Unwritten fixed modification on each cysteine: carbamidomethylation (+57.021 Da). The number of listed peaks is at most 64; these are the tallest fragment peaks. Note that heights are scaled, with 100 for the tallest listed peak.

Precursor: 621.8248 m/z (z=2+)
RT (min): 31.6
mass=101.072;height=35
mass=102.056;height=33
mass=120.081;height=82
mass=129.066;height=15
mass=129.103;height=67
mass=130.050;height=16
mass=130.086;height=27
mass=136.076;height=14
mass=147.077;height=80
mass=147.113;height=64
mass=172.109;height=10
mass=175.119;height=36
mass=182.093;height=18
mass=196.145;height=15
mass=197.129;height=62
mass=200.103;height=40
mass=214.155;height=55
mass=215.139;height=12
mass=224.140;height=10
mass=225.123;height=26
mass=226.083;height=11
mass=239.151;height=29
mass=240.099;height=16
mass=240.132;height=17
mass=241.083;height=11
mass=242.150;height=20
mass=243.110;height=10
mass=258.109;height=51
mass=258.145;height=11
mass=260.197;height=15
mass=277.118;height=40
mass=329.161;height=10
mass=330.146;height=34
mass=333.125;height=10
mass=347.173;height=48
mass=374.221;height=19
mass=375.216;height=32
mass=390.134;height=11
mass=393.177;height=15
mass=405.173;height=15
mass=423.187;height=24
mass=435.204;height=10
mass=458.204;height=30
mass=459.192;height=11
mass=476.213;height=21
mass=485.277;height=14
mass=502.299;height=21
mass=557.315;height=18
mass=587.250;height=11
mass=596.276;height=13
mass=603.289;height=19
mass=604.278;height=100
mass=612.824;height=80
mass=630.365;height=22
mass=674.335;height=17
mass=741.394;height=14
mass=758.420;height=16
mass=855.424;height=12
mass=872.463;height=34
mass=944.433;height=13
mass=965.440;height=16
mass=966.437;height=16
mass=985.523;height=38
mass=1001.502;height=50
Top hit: QLENQQQNIK
Assignment confidence: 0.99
Monoisotopic mass: 1241.6364 Da | Share of listed intensity explained: 35% | Bonds covered: 6 of 9 | Protein: Structural maintenance of chromosomes protein 5 (SMC5, Q5ZJY5) | Protein positions: 633-642 | Species: Gallus gallus | Precursor neutral mass: 1241.635 Da
Explained peaks: 147.113 y1+ +K | 260.197 y2+ +I | 502.299 y4+ +QN | 758.420 y6+ +QQ | 872.463 y7+ +N | 1001.502 y8+ +E | 242.150 b2+ +QL | 129.103 y1-H2O+ | 130.086 y1-NH3+ | 485.277 y4-NH3+ | 741.394 y6-NH3+ | 224.140 b2-H2O+ | 225.123 b2-NH3+ | 965.440 b8-H2O+ | 966.437 b8-NH3+ | 101.072 a1+ | 214.155 a2+ | 612.824 p-H2O++ | 102.056 imm. E

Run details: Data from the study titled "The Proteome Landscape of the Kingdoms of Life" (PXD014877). Sample details: organism: Gallus gallus; fraction: high-pH fraction 7. Digestion: trypsin. The instrument was Q Exactive, and the fragmentation method was HCD.